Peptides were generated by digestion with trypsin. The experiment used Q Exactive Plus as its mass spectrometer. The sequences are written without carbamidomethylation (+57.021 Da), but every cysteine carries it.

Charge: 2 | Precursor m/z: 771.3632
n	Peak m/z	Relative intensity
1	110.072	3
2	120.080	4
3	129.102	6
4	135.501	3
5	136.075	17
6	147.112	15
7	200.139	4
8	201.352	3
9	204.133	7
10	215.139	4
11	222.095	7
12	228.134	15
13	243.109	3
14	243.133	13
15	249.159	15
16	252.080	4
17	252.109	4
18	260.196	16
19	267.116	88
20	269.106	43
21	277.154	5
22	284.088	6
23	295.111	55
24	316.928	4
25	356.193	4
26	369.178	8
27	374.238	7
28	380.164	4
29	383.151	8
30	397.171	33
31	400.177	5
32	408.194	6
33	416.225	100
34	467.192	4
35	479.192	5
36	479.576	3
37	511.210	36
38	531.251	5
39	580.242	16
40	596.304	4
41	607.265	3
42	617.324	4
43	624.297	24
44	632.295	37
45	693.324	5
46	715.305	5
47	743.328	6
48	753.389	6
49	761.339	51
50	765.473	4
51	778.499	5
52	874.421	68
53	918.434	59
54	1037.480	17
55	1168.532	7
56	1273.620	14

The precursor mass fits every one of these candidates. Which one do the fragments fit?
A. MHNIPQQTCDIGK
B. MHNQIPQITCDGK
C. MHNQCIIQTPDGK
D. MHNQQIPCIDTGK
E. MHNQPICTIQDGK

B, i.e. MHNQIPQITCDGK. Matching b and y ions: 6 for A, 11 for B, 6 for C, 7 for D and 6 for E.

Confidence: near certain
Fragment annotation:
110.072: imm H
129.102: y1-H2O
147.112: y1
204.133: y2
269.106: b2
356.193: internal-NQI
383.151: b3
479.192: y4
511.210: b4
580.242: y5
607.265: b5-NH3
624.297: b5
693.324: y6
715.305: internal-PQITCD
918.434: y8
1273.620: y11